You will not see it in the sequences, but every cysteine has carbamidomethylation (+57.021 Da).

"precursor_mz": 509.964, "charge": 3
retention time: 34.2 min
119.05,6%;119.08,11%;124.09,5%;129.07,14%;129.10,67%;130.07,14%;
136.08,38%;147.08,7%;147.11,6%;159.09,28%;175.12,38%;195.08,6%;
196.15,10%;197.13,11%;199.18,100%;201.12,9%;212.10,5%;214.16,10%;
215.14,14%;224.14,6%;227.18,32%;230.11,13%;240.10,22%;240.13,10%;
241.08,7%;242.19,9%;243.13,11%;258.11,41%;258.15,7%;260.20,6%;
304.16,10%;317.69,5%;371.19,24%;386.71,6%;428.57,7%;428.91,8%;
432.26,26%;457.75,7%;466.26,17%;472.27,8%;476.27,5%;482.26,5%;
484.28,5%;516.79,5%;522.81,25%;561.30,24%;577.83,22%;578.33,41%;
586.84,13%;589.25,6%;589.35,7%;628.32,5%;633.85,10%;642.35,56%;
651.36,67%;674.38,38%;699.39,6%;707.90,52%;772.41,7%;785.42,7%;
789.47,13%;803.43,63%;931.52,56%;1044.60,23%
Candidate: LLEQIKELEKER, probability 99%
Modifications: none
Molecular formula: C67H118N18O22
Monoisotopic mass: 1526.8668 Da
Cleavages seen: 11 of 11
Assignments: a2+ (199.18) | y10++ (651.36) | y6+ (803.43) | y7+ (931.52) | y10-H2O++ (642.35) | y11++ (707.90) | internal EQ (258.11) | y9-NH3++ (578.33) | y1+ (175.12) | y5+ (674.38) | b2+ (227.18) | y3+ (432.26) | y8++ (522.81) | y4+ (561.30) | internal LEQ (371.19) | y8+ (1044.60) | internal EQ-H2O (240.10) | y9-H2O++ (577.83) | y7++ (466.26) | internal LE-CO (215.14) | y9++ (586.84) | internal EQ-CO (230.11) | internal LE (243.13) | y2+ (304.16) | internal KE-H2O (240.13) | internal IK (242.19) | y11+++ (472.27) | y6-H2O+ (785.42) | y7-NH3++ (457.75) | internal KE (258.15) | y11-NH3++ (699.39) | b4+ (484.28)

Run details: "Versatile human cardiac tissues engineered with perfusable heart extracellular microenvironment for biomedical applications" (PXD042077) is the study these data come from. Sample origin: Sus scrofa domesticus. The sample: material: decellularized heart extracellular matrix hydrogel. Digestion protease: trypsin. Tandem mass spectra were obtained on Q Exactive HF by means of HCD fragmentation.